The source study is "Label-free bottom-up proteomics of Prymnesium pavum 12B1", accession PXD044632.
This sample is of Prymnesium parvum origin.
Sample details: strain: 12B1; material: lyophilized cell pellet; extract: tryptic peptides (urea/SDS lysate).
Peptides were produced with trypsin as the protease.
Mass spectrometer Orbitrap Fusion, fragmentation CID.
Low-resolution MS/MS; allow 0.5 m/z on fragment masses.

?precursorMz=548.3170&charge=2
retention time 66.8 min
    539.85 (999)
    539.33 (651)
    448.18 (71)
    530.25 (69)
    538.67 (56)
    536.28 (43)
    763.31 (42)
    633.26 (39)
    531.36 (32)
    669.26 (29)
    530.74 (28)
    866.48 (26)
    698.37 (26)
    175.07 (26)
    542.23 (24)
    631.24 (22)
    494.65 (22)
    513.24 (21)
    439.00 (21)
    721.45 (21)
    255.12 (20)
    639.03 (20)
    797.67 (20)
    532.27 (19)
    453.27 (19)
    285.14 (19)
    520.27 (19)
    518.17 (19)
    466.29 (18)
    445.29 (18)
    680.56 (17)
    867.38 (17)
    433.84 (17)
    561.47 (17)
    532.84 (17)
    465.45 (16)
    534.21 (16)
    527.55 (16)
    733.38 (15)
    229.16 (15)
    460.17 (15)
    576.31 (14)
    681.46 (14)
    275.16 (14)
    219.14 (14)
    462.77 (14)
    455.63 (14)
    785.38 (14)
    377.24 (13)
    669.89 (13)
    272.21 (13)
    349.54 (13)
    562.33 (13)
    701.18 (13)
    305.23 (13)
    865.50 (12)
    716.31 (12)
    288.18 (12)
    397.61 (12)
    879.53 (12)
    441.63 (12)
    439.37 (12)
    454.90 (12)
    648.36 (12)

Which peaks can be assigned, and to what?
448.18 y4 | 698.37 y6 +HI | 631.24 b6-NH3 | 539.33 precursor-H2O++

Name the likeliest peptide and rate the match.
  QGIVHIPFGK (confidence 90%)

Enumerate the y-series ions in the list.
y4 and y6.